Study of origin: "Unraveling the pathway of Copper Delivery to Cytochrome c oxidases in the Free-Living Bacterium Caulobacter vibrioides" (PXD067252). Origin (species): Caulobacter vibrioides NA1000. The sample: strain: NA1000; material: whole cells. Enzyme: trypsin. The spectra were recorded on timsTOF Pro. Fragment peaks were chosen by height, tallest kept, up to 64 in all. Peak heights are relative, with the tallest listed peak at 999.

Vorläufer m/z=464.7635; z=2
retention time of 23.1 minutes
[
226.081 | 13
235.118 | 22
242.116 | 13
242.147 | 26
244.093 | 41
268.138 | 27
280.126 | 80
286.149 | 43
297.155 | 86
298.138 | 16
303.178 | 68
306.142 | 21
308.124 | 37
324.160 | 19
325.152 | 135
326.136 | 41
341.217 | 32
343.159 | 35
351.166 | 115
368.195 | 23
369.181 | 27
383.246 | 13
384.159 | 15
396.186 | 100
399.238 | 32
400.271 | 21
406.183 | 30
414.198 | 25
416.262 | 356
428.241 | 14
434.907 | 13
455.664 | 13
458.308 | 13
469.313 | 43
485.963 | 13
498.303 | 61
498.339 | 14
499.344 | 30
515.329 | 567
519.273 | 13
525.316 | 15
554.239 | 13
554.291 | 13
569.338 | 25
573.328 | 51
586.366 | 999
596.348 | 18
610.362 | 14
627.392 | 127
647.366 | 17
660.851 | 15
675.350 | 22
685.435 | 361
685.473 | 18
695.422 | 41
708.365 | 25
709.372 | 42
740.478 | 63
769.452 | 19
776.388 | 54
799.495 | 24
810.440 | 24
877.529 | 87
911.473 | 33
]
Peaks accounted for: 303.18 y2, 416.26 y3, 515.33 y4, 586.37 y5, 685.44 y6, 244.09 b2, 343.16 b3, 414.20 b4, 286.15 y2-NH3, 399.24 y3-NH3, 498.30 y4-NH3, 569.34 y5-NH3, 226.08 b2-H2O, 325.15 b3-H2O, 326.14 b3-NH3, 396.19 b4-H2O, 341.22 VLQ internal
Best hit: ENVAVLQR
Assignment confidence: firm, 99%
Competing matches: -
Modifications: none; Molecular formula: C39H69N13O13; Precursor error: -1.4 ppm; Bond coverage: 5 of 7; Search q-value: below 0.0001; Source protein: Type I secretion outer membrane protein rsaFb (rsaFb, A0A0H3C7S5); Residues: 161-168; Species: Caulobacter vibrioides; Neutral mass: 927.512 Da; Stretches of unproven order: E1-N2, Q7-R8